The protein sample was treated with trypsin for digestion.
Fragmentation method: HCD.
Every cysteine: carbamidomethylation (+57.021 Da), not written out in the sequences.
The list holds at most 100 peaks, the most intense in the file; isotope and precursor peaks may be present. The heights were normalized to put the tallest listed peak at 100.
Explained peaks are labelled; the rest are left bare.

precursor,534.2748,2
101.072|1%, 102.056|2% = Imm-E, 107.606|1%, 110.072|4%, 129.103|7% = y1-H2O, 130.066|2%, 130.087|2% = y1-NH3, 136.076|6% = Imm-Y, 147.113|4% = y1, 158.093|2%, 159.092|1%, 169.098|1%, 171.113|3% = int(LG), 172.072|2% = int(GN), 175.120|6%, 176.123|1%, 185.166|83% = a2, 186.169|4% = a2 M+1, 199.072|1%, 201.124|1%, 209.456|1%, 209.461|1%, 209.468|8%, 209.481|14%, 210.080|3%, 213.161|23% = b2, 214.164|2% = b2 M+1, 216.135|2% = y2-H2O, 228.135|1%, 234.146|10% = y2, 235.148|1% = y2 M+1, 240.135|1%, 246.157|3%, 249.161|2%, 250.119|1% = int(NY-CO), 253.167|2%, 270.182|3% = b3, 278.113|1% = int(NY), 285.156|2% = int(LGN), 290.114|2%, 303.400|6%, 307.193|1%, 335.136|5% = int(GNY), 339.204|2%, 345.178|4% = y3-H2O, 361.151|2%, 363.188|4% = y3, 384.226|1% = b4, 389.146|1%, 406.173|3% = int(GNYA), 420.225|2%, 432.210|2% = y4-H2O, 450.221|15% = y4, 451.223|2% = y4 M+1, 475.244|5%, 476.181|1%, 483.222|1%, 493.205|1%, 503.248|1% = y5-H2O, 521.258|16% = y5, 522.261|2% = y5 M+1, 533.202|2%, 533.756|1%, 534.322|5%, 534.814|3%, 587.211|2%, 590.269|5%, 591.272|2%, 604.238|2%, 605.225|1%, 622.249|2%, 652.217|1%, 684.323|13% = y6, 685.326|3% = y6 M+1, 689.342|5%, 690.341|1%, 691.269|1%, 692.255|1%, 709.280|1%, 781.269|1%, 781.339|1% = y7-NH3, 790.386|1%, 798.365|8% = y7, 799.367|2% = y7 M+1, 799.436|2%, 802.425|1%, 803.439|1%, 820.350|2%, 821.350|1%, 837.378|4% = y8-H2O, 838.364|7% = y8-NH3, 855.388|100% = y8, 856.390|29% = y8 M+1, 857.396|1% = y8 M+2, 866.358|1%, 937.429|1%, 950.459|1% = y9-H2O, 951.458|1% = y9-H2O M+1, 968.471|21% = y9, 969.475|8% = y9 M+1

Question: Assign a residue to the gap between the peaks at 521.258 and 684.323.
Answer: A gap of 163.065 fits tyrosine (Y), residue mass 163.063.

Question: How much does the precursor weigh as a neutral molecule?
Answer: Mass (neutral) 1066.535 Da, computed as (m/z − 1.00728) × 2.

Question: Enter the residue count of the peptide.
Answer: Its length is 10 residues.

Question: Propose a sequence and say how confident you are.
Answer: VLGNYASESK, 0.99

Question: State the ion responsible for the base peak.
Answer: For m/z 855.388, the assignment is y8: the last 8 residues (GNYASESK), charge 1+.

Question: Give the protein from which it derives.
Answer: RE37361p (Sardh, Q8IGS5), residues 895 to 904 (other genes whose proteins hold it: 1).

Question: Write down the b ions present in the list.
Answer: b2, b3 and b4.

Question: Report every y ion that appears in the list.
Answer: y1, y2, y3, y4, y5, y6, y7, y8 and y9.